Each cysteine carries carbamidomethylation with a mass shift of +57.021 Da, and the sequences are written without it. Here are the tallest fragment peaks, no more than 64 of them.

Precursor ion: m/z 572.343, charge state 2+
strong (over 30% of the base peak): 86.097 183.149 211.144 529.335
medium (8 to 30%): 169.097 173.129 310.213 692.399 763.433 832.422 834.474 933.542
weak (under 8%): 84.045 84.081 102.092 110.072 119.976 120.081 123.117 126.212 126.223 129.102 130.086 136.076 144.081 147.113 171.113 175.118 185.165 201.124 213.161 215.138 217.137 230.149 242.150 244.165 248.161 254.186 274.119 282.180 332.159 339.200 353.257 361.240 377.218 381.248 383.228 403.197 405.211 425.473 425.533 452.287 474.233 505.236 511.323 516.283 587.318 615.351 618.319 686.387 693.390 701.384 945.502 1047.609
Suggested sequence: PIVAAYPAITK
Probability: 99%
PTMs: none
Intensity explained: 78%
Bond coverage: 7 of 10
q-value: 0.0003
Taxon: Drosophila melanogaster
Precursor neutral mass: 1142.671 Da
Marked peaks:
| m/z | ion |
|---|---|
| 183.15 | a2 |
| 211.14 | b2 |
| 86.10 | immonium L/I |
| 529.34 | y5 |
| 933.54 | y9 |
| 834.47 | y8 |
| 310.21 | b3 |
| 692.40 | y6 |
| 763.43 | y7 |
| 169.10 | int PA |
| 248.16 | y2 |
| 129.10 | y1-H2O |
| 147.11 | y1 |
| 282.18 | int PAI |
| 383.23 | int PAIT |
| 381.25 | b4 |
| 84.08 | immonium K-NH3 |
| 242.15 | int VAA |
| 452.29 | b5 |
| 136.08 | immonium Y |
| 185.17 | int IV-CO |
| 171.11 | int VA |
| 405.21 | int VAAY |
| 213.16 | int IV |
| 130.09 | y1-NH3 |
| 353.26 | a4 |
| 403.20 | int AAYP |
| 332.16 | int AYP |
| 215.14 | int IT |
| 511.32 | y5-H2O |
| 615.35 | b6 |
| 230.15 | y2-H2O |

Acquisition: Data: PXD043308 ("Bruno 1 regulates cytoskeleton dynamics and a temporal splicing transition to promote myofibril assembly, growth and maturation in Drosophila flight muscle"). Sample species: Drosophila melanogaster. Recorded for this sample: material: flight muscle. Proteolysis: trypsin. Mass spectrometer: Q Exactive HF. Fragmentation method: HCD.